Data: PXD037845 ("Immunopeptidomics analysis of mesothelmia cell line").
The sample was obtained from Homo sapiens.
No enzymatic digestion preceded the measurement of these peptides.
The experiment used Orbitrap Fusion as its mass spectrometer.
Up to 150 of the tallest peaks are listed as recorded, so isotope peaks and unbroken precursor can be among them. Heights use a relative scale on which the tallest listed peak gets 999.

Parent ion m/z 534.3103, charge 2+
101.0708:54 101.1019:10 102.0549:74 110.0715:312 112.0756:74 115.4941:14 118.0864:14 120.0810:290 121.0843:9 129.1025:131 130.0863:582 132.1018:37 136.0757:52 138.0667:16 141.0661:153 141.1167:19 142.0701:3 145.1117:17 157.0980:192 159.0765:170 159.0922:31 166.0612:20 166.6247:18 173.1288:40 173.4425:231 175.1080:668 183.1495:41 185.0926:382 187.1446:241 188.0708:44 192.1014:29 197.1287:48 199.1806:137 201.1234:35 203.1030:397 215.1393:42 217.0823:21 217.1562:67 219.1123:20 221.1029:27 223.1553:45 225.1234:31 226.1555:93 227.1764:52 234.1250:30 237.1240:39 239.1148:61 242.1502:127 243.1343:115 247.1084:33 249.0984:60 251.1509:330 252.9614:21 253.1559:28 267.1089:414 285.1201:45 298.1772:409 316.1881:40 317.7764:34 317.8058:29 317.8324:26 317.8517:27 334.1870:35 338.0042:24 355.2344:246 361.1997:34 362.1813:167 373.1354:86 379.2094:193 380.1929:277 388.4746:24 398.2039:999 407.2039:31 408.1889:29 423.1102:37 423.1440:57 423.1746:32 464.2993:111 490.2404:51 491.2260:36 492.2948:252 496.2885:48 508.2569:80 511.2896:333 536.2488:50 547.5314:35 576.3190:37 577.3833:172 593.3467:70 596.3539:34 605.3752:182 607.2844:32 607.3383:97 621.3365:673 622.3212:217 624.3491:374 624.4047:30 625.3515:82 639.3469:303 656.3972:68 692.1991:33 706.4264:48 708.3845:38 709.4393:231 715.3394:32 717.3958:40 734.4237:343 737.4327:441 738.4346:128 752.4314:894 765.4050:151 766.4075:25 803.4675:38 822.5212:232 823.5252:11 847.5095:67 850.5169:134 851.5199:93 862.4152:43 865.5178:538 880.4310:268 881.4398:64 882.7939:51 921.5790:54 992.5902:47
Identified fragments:
  132.10 y(1) +I
  398.20 y(3) +HE
  511.29 y(4) +L
  639.35 y(5) +Q
  752.43 y(6) +L
  865.52 y(7) +I
  203.10 b(2) +TT
  316.19 b(3) +I
  243.13 y(2)-H2O
  380.19 y(3)-H2O
  621.34 y(5)-H2O
  622.32 y(5)-NH3
  734.42 y(6)-H2O
  847.51 y(7)-H2O
  185.09 b(2)-H2O
  298.18 b(3)-H2O
  175.11 a(2)
  187.14 int. TI-CO
  197.13 int. TI-H2O
  199.18 int. IL-CO
  215.14 int. TI
  223.16 int. LH-CO
  227.18 int. IL
  239.11 int. HE-CO
  242.15 int. LQ
  249.10 int. HE-H2O
  251.15 int. LH
  267.11 int. HE
  355.23 int. ILQ
  379.21 int. QLH
  492.29 int. LQLH
  101.07 imm(Q)
  102.05 imm(E)
  110.07 imm(H)
Putative peptide: TTILQLHEI
Chance of being right: 0.99
Also possible: nothing close
Formula: C48H82N12O15
Calculated monoisotopic mass: 1066.6023 Da
Precursor error: +3.5 ppm
Bond coverage: 6 of 8